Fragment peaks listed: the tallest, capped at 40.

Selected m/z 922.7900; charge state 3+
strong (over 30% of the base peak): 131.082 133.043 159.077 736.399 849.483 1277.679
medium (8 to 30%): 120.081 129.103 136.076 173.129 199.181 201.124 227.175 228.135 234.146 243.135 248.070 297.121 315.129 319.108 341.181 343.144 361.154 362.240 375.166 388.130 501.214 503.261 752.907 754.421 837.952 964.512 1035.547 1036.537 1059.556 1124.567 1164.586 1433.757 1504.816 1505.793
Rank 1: SAC(cam)SLESN(deam)LEGLAGVLEADLPNYKSK
Chance of being right: 75%
Not ruled out: SAC(cam)SLESNLEGLAGVLEADLPNYKSK at M+1 20%
Deamidation and a 13C precursor both add about 1 Da.
Measured neutral mass: 2765.348 Da
Fragment ions, assuming the first: [(129.10, "y1-H2O+"), (131.08, "a2+"), (133.04, "C(cam) immonium"), (136.08, "Y immonium"), (159.08, "b2+"), (173.13, "internal SL-CO"), (201.12, "internal SL"), (228.14, "internal AGV"), (234.15, "y2+"), (243.14, "internal LE"), (248.07, "internal C(cam)S"), (319.11, "b3+"), (343.14, "internal C(cam)SL-H2O"), (361.15, "internal C(cam)SL"), (362.24, "y3+"), (375.17, "internal PNY"), (388.13, "b4-H2O+"), (501.21, "b5-H2O+"), (503.26, "internal PNYK"), (736.40, "y6+"), (752.91, "y14++"), (837.95, "y16++"), (849.48, "y7+"), (964.51, "y8+"), (1035.55, "y9+"), (1124.57, "y21++"), (1164.59, "y10+"), (1277.68, "y11+"), (1433.76, "y13+"), (1504.82, "y14+")]

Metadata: The analysed material came from Homo sapiens. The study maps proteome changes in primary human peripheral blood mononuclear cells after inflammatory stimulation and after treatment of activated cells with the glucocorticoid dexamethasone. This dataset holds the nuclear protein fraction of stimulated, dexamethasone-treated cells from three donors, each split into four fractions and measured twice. Sample conditions: material: peripheral blood mononuclear cells; treatment: inflammatory stimulation plus dexamethasone; extract: nuclear proteins; method: Q Exactive LC-MS/MS. Enzyme used for proteolysis: trypsin. Ions fragmented via HCD.